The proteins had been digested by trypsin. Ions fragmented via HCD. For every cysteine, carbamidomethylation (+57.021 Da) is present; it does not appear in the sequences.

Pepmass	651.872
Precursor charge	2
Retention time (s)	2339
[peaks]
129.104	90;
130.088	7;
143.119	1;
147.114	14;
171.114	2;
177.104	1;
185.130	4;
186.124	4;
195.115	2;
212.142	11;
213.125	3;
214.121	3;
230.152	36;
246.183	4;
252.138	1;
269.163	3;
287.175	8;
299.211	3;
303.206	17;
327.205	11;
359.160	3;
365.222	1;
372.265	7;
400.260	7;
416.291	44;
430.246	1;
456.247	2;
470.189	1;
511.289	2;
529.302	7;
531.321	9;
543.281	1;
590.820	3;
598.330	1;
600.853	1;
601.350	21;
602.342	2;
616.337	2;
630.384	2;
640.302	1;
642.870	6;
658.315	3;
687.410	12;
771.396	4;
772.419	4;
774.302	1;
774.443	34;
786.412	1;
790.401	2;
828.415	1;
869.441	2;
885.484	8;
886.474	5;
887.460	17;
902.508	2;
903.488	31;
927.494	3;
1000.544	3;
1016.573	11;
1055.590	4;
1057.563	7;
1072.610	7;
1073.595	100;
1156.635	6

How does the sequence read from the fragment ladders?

Precursor neutral mass is 1301.729 Da (m/z 651.872, charge state 2+).

The y ladder begins at 19.018 (water plus a proton) and is read from the C-terminus:
y1 147.114: +128.096 = K
y2 246.183: +99.069 = V
y3 303.206: +57.023 = G
y4 416.291: +113.085 = L/I
y5 531.321: +115.030 = D
y6 630.384: +99.063 = V
y7 687.410: +57.026 = G
y8 774.443: +87.033 = S
y9 903.488: +129.045 = perhaps E
y10 1016.573: +113.085 = L/I
y11 1073.595: +57.022 = G
Interval from the last y ion to the full peptide (MH+): 229.14 = a mass that would fit K + T

b-ion series, N-terminus onward, starting at 1.007 (a proton):
b2 230.152: +229.145 = a mass that would fit K + T
b3 287.175: +57.023 = G
b4 400.260: +113.085 = L/I
b5 529.302: +129.042 = perhaps E
b6 616.337: +87.035 = S
b(n) 887.460: +271.123 = a mass that would fit D + R
b(n) 1000.544: +113.084 = L/I
b(n) 1057.563: +57.019 = G
b(n) 1156.635: +99.072 = V
Gap between the last b ion and the whole peptide (MH+, less water): 128.09 = K

Result: (229.145 Da)GL(129.042 Da)SGVDLGVK, incomplete where a mass is shown. Mass does not tell L from I, so L stands for either.

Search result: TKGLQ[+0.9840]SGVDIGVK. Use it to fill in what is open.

229.145 = TK (calculated 229.143)
129.042 = Q[+0.9840] (calculated 129.043)
Calculated mass 1301.719 Da; observed 1301.729 Da.

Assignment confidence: 99%
Peaks accounted for: y1 = 147.11, y2 = 246.18, y3 = 303.21, y4 = 416.29, y5 = 531.32, y6 = 630.38, y7 = 687.41, y8 = 774.44, y9 = 903.49, y10 = 1016.57, y11 = 1073.60, y12++ = 601.35, b2 = 230.15, b3 = 287.18, b4 = 400.26, b5 = 529.30, b6 = 616.34, b9 = 887.46, b10 = 1000.54, b11 = 1057.56, b12 = 1156.64, y1-H2O = 129.10, y1-NH3 = 130.09, y9-H2O = 885.48, y11-H2O = 1055.59, b2-H2O = 212.14, b2-NH3 = 213.13, b3-H2O = 269.16, b5-H2O = 511.29, b6-H2O = 598.33, b9-H2O = 869.44, a4 = 372.27, parent-H2O++ = 642.87, internal GL-CO = 143.12, internal GL = 171.11, internal KG = 186.12, internal KGL = 299.21, internal SGVD = 359.16